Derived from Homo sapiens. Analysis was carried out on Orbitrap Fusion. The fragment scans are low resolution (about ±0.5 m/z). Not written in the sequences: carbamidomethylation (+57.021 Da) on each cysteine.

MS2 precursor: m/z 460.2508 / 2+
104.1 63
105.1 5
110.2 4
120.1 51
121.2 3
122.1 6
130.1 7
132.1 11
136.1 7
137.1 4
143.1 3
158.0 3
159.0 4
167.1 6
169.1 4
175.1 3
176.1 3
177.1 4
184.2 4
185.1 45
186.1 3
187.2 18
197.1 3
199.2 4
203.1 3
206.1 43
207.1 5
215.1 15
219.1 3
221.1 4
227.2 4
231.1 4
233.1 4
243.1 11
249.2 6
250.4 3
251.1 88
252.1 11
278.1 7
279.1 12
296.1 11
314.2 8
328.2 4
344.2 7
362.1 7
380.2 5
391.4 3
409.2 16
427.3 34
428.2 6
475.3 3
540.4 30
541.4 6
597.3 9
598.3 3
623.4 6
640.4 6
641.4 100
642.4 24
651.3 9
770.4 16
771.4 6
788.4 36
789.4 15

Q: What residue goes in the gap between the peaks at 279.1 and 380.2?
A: The step is 101.1; threonine (T) has residue mass 101.0 and matches it.

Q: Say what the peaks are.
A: {"120.1": "Imm-F", "167.1": "y1-H2O", "185.1": "y1", "251.1": "a2", "279.1": "b2", "296.1": "y2-H2O", "314.2": "y2", "362.1": "b3-H2O", "380.2": "b3", "409.2": "y3-H2O", "427.3": "y3", "428.2": "y3 13C", "475.3": "b4-H2O", "540.4": "y4", "541.4": "y4 13C", "623.4": "y5-H2O", "641.4": "y5", "642.4": "y5 13C", "770.4": "y6-H2O", "788.4": "y6", "789.4": "y6 13C"}

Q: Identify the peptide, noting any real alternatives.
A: MFTILER[+10.0083] - 0.99

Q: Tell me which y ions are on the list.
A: y1, y2, y3, y4, y5 and y6.

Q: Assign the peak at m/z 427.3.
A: m/z 427.3 is y3: the last 3 residues (LER), charge 1+.

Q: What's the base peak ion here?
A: The signal at m/z 641.4 is annotated y5: the last 5 residues (TILER), charge 1+.